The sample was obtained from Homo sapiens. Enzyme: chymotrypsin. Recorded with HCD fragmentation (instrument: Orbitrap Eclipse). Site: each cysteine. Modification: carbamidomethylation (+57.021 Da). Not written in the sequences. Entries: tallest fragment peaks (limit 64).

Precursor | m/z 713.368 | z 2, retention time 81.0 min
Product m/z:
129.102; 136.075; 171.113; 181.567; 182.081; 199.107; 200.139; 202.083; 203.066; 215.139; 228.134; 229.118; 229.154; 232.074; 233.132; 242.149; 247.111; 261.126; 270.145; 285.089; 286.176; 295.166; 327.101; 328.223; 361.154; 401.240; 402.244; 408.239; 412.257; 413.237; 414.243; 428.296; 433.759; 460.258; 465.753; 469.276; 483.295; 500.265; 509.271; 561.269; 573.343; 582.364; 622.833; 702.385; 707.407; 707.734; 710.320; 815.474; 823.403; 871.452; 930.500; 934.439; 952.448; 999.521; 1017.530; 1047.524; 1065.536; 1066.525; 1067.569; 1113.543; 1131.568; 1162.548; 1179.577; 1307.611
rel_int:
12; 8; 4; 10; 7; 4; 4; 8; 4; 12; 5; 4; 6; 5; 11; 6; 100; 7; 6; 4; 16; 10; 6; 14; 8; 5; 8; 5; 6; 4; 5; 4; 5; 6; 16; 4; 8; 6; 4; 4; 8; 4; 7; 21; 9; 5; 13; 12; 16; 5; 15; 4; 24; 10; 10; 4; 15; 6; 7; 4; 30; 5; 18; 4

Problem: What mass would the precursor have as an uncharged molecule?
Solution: Evaluating 2 × (m/z − 1.00728) gives 1424.721 Da.

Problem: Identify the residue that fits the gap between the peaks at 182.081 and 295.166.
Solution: The distance between the peaks is 113.085, which fits the residue mass of leucine or isoleucine (L/I), 113.084.

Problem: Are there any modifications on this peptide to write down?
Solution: Yes - oxidation on M1.

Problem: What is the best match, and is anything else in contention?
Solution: M[Oxidation]IKALELDSNLY (confidence 99%)

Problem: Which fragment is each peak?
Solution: 1131.568: b10, 702.385: b6, 465.753: b8 2+, 930.500: b8, 815.474: b7, 233.132: a2, 295.166: y2, 1017.530: b9, 999.521: b9-H2O, 573.343: b5, 136.075: imm Y, 182.081: y1, 622.833: b11 2+, 1067.569: b10-CH4SO, 261.126: b2, 460.258: b4, 500.265: b9-H2O 2+, 408.239: b7 2+, 509.271: b9 2+